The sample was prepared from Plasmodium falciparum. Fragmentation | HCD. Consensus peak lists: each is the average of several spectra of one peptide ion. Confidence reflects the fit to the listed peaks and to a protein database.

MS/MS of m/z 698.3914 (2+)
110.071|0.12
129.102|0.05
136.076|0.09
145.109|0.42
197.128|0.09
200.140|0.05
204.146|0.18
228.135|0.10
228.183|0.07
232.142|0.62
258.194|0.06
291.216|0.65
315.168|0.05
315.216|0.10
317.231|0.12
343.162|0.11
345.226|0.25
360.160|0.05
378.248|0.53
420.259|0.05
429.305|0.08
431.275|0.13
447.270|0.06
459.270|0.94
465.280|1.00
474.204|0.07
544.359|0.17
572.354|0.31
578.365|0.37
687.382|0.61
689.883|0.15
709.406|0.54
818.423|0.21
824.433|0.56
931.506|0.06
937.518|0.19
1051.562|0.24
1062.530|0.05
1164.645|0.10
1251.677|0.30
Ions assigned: 291.22 y1; 378.25 y2; 465.28 y3; 578.37 y4; 709.41 y5; 824.43 y6; 937.52 y7; 1051.56 y8; 1164.65 y9; 232.14 b1; 345.23 b2; 459.27 b3; 572.35 b4; 687.38 b5; 818.42 b6; 931.51 b7; 447.27 y3-H2O; 204.15 a1; 317.23 a2; 431.28 a3; 544.36 a4; 689.88 parent-NH3²⁺; 200.14 int(IN-CO); 228.14 int(IN); 343.16 int(NID); 360.16 int(IDM); 474.20 int(NIDM); 145.11 tag ion
Peptide call: [iTRAQ4plex]-SINIDMISSK[iTRAQ4plex]
Chance of being right: 99%
Also possible: none found
Modified residues: an iTRAQ 4-plex tag on the N-terminus and an iTRAQ 4-plex tag on K10; Chemical formula: C54[13C]6H106N14[15N]2O19S; Calculated mass: 1394.7683 Da